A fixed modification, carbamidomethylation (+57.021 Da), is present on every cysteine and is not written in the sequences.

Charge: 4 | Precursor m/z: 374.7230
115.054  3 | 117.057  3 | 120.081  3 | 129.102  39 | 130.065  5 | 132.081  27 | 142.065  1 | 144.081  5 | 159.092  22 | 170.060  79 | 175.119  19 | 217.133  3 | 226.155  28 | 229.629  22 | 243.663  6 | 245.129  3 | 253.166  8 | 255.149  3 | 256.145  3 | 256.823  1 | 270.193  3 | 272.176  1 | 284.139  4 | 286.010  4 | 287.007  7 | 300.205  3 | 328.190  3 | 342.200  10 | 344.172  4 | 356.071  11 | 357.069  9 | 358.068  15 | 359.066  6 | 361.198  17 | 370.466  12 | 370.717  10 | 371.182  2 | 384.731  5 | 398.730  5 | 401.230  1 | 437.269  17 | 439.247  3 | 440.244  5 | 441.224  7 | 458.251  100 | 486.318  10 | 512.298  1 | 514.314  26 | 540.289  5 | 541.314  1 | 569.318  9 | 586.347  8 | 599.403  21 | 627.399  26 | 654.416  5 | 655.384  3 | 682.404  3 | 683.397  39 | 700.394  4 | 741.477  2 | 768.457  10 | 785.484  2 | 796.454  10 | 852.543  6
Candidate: WLRPFIPKPWR - 99%
Modifications: none
Molecular formula: C76H110N20O12
Theoretical neutral mass: 1494.8612 Da
Matched intensity: 54%
From protein: Cytochrome P450 27C1 (CYP27C1, Q4G0S4)
Location: 277-287
Taxon: Homo sapiens
Order not fixed by the main ion series: L2-F5
Peak assignments: 120.081 is immonium F, 159.092 is immonium W, 175.119 is y1, 217.133 is int PF-CO, 226.155 is int PK, 229.629 is y3^2+, 245.129 is int PF, 256.145 is int PW-CO, 270.193 is int LR, 272.176 is a2, 284.139 is int PW, 342.200 is y5^2+, 344.172 is y2-NH3, 361.198 is y2, 370.466 is p-NH3^4+, 370.717 is p-NH3^4+ isotope, 398.730 is b6-NH3^2+, 401.230 is int RPF, 437.269 is y10^3+, 439.247 is b3-NH3, 440.244 is y3-H2O, 441.224 is y3-NH3, 458.251 is y3, 512.298 is y8-NH3^2+, 514.314 is int LRPF, 569.318 is y4-NH3, 586.347 is y4, 683.397 is y5, 700.394 is b5, 796.454 is b6-NH3

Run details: Material from Homo sapiens was analysed. Protease: trypsin. For these spectra the fragmentation method was HCD.